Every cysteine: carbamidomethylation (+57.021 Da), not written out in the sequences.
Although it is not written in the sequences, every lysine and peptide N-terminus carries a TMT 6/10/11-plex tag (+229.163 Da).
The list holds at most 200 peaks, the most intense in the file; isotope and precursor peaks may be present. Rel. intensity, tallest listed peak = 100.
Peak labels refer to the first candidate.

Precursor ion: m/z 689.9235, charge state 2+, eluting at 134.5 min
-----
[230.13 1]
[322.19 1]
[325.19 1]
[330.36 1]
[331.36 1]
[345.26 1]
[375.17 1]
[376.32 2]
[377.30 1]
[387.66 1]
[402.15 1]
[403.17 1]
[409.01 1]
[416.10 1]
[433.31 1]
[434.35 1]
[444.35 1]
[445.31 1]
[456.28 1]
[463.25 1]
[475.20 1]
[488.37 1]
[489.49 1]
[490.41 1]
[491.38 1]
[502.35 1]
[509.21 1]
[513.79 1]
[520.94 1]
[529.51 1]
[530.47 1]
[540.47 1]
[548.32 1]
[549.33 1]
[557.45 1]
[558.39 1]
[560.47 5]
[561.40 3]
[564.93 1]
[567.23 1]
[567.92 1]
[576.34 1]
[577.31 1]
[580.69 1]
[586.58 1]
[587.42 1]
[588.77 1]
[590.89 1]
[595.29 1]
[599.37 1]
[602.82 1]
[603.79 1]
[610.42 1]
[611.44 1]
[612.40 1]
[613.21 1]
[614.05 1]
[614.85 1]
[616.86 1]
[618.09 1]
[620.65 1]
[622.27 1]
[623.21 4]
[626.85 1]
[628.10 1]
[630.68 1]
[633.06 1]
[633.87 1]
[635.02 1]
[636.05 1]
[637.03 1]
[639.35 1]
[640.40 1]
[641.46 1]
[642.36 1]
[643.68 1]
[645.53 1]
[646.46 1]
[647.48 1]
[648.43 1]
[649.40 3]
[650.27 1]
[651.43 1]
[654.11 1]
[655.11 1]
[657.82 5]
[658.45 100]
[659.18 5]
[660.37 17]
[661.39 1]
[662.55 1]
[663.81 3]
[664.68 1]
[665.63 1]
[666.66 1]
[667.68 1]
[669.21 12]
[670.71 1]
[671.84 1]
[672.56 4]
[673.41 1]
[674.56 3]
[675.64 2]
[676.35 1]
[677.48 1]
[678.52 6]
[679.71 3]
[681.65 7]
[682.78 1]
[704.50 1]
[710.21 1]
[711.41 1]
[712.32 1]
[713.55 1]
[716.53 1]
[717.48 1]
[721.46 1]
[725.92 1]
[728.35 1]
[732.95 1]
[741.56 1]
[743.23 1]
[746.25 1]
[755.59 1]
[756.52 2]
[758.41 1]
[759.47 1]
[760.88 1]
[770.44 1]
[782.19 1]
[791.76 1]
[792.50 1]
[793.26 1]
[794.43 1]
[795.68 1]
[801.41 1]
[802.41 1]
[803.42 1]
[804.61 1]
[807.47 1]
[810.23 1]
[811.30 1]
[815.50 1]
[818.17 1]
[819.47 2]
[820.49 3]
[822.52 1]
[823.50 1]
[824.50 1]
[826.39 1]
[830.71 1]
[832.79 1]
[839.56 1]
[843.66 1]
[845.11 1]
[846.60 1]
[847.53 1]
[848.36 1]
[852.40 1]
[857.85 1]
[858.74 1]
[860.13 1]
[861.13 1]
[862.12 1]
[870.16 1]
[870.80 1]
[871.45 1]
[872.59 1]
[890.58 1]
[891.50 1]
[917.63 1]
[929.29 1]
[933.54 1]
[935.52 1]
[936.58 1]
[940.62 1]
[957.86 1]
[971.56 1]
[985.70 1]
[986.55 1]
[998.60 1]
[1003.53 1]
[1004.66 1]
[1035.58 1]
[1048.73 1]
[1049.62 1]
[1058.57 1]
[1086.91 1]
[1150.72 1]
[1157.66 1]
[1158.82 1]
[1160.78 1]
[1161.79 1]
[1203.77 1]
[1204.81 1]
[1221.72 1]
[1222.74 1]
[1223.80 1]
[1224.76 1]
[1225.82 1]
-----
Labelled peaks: y1 +K = 376.32 | y3 +AL = 560.47 | b5 = 819.47 | y4-NH3 = 658.45
Proposed peptide: TLLM[+15.9949]DALK
Probability correct: 99%
Modifications: oxidation on M4
Formula: C56[13C]8H113N11[15N]2O17S
Calculated mass: 1377.8307 Da
Intensity explained: 38%
From protein: RNA N(6)-adenosine-methyltransferase METTL16 (METTL16, Q86W50)
Protein positions: 164-171
Taxon: Homo sapiens
Precursor neutral mass: 1377.832 Da

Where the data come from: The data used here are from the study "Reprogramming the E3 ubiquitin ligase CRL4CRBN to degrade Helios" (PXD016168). Source organism: Homo sapiens. Recorded for this sample: run type: fraction series; strain: Jurkat; material: cells; health: T-cell acute lymphoblastic leukemia cell line; time: 4 hours; tmt channels: vehicle (DMSO) x3, ALV1 1 µM, ALV2 1 µM; fraction: 13. Peptides were produced with trypsin as the protease. The spectra come from Orbitrap Fusion Lumos, and fragmentation was by CID. Low-resolution MS/MS; allow 0.5 m/z on fragment masses.